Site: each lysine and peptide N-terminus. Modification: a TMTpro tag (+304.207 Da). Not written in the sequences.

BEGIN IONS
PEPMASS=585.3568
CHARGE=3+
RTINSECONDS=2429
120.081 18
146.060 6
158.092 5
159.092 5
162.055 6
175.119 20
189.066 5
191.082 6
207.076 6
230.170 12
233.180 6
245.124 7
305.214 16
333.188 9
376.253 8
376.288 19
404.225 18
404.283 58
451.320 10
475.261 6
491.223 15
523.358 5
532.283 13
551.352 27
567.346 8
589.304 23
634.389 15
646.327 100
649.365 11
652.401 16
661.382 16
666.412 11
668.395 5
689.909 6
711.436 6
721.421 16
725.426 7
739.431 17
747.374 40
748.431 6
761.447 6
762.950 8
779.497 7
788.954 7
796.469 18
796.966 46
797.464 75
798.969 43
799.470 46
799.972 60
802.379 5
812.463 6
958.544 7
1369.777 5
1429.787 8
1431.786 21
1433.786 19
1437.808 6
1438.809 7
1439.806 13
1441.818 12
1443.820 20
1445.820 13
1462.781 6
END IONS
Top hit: AWSVARLSQK
Est. probability: 0.90
Precursor mass error: -0.6 ppm
Share of listed intensity explained: 8%
Bond coverage: 6 of 9
Source protein: Albumin (ALB, P02769)
Protein positions: 236-245
Species: Bos taurus
Interpreted peaks:
* 159.09 = imm(W)
* 305.21 = whole tag
* 376.25 = b1
* 451.32 = y1
* 649.37 = b3
* 666.41 = y3
* 689.91 = y9^2+
* 748.43 = b4
* 779.50 = y4
* 958.54 = b6-NH3

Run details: Sample origin: Mus musculus. enzyme=trypsin. How were the ions fragmented? By HCD.